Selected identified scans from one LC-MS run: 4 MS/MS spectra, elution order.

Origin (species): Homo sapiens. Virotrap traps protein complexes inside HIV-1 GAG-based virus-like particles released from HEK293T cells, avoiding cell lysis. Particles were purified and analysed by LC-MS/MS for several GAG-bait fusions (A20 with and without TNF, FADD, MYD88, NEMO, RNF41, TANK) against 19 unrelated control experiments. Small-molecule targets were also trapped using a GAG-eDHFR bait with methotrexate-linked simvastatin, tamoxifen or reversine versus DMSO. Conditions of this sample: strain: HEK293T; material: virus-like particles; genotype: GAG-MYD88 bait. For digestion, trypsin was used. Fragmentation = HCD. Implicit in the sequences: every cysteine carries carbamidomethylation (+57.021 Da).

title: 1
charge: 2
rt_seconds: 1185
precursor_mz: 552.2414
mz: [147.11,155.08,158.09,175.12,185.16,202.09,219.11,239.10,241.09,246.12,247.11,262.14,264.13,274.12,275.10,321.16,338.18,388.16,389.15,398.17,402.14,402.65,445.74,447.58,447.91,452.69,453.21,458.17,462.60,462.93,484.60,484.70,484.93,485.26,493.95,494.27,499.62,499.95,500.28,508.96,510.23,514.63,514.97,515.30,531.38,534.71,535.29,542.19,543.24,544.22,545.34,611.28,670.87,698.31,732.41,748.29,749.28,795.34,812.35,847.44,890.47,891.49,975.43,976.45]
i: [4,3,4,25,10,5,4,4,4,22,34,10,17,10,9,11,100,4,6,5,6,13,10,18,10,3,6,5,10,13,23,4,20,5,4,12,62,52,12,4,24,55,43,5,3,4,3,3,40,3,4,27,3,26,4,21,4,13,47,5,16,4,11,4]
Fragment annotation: 175.12 -> y1 +R, 338.18 -> y2 +Y, 453.21 -> y3 +D, 510.23 -> y4 +G, 611.28 -> y5 +T, 698.31 -> y6 +S, 812.35 -> y7 +N, 158.09 -> y1-NH3, 321.16 -> y2-NH3, 247.11 -> y4-NH3²⁺, 398.17 -> y7-NH3²⁺, 274.12 -> b2-H2O, 275.10 -> b2-NH3, 388.16 -> b3-H2O, 389.15 -> b3-NH3, 748.29 -> b7-H2O, 264.13 -> a2, 543.24 -> p-H2O²⁺
Top candidate: QYNSTGDYR
Confidence: 0.99
Precursor mass error: +0.3 ppm
Observed mass: 1102.468 Da

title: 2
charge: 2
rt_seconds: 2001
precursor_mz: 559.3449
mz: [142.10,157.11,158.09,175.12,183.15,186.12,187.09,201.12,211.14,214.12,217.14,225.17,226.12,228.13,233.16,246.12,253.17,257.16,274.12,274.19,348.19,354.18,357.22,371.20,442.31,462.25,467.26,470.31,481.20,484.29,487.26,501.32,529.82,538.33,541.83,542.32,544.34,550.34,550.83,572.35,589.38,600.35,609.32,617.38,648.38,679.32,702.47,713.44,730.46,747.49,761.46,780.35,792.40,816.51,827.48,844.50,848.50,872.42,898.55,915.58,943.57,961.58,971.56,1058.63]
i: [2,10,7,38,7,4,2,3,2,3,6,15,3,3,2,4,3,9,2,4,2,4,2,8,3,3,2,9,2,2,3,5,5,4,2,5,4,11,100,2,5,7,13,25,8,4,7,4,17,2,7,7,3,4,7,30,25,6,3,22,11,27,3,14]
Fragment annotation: 175.12 -> y1 +R, 274.19 -> y2 +V, 501.32 -> y4 +LN, 648.38 -> y5 +F, 761.46 -> y6 +L, 848.50 -> y7 +S, 961.58 -> y8 +L, 357.22 -> b3 +RLS, 470.31 -> b4 +L, 617.38 -> b5 +F, 730.46 -> b6 +L, 844.50 -> b7 +N, 943.57 -> b8 +V, 157.11 -> y1-H2O, 158.09 -> y1-NH3, 257.16 -> y2-NH3, 371.20 -> y3-NH3, 484.29 -> y4-NH3, 253.17 -> b2-NH3, 600.35 -> b5-NH3, 713.44 -> b6-NH3, 827.48 -> b7-NH3, 442.31 -> a4, 589.38 -> a5, 702.47 -> a6, 816.51 -> a7, 915.58 -> a8, 550.34 -> p-H2O²⁺, 550.83 -> p-NH3²⁺, 186.12 -> internal NV-CO, 201.12 -> internal LS, 214.12 -> internal NV, 228.13 -> internal LN, 348.19 -> internal SLF
Top candidate: RLSLFLNVR
Confidence: 0.99
Precursor mass error: -1.4 ppm
Observed mass: 1116.675 Da

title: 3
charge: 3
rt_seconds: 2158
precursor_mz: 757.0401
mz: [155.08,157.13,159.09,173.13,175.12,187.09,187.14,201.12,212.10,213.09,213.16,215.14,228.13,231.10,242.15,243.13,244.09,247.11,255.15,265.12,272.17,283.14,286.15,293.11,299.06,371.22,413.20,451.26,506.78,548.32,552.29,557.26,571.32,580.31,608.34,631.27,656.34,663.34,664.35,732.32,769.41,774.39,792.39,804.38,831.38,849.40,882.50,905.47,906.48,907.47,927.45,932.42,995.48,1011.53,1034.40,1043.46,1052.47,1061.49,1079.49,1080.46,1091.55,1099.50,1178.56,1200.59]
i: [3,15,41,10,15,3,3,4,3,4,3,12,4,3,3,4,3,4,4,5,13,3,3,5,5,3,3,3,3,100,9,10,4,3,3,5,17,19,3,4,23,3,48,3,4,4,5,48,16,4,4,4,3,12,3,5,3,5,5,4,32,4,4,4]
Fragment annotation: 175.12 -> y1 +R, 451.26 -> y3 +YI, 548.32 -> y4 +P, 663.34 -> y5 +D, 792.39 -> y6 +E, 905.47 -> y7 +I, 1091.55 -> y8 +W, 293.11 -> b2 +EY, 849.40 -> b7, 1079.49 -> b9 +TE, 1178.56 -> b10 +V, 774.39 -> y6-H2O, 631.27 -> b5-H2O, 732.32 -> b6-H2O, 831.38 -> b7-H2O, 932.42 -> b8-H2O, 1061.49 -> b9-H2O, 265.12 -> a2, 173.13 -> internal TV-CO, 201.12 -> internal TV, 213.09 -> internal DP, 215.14 -> internal IE-CO, 228.13 -> internal LN, 231.10 -> internal ET, 243.13 -> internal IE, 244.09 -> internal NE, 286.15 -> internal VW, 159.09 -> immonium W
Top candidate: EYLNETVTEVWIEDPYIR
Confidence: 0.99
Precursor mass error: +1.5 ppm
Observed mass: 2268.098 Da

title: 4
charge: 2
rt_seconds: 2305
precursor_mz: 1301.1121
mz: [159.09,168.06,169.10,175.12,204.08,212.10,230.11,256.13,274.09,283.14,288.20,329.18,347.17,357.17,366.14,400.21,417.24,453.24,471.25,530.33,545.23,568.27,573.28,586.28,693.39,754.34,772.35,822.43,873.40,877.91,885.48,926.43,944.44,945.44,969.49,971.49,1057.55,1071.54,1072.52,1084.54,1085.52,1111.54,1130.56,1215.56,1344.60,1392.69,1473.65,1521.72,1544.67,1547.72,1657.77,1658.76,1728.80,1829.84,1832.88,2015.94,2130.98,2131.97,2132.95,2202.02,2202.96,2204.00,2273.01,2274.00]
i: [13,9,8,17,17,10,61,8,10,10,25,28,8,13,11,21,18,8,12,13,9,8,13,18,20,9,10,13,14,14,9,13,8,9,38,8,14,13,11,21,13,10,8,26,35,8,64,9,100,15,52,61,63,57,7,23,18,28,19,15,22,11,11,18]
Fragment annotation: 175.12 -> y1 +R, 288.20 -> y2 +I, 417.24 -> y3 +E, 530.33 -> y4 +L, 693.39 -> y5 +Y, 822.43 -> y6 +E, 969.49 -> y7 +F, 1215.56 -> y9 +MD, 1344.60 -> y10 +E, 1473.65 -> y11 +E, 1544.67 -> y12 +A, 1657.77 -> y13 +L, 1728.80 -> y14 +A, 1829.84 -> y15 +T, 2015.94 -> y16 +W, 2273.01 -> y19 +AAD, 230.11 -> b2 +TQ, 329.18 -> b3 +V, 400.21 -> b4 +A, 471.25 -> b5 +A, 586.28 -> b6 +D, 772.35 -> b7 +W, 873.40 -> b8 +T, 944.44 -> b9 +A, 212.10 -> b2-H2O, 453.24 -> b5-H2O, 568.27 -> b6-H2O, 754.34 -> b7-H2O, 926.43 -> b9-H2O, 1111.54 -> b11-NH3, 357.17 -> internal VAAD, 159.09 -> immonium W, 945.44 -> b9 iso1, 1658.76 -> y13 iso1, 2274.00 -> y19 iso1
Top candidate: TQVAADWTALAEEMDFEYLEIR
Confidence: 0.99
Precursor mass error: -0.3 ppm
Observed mass: 2600.210 Da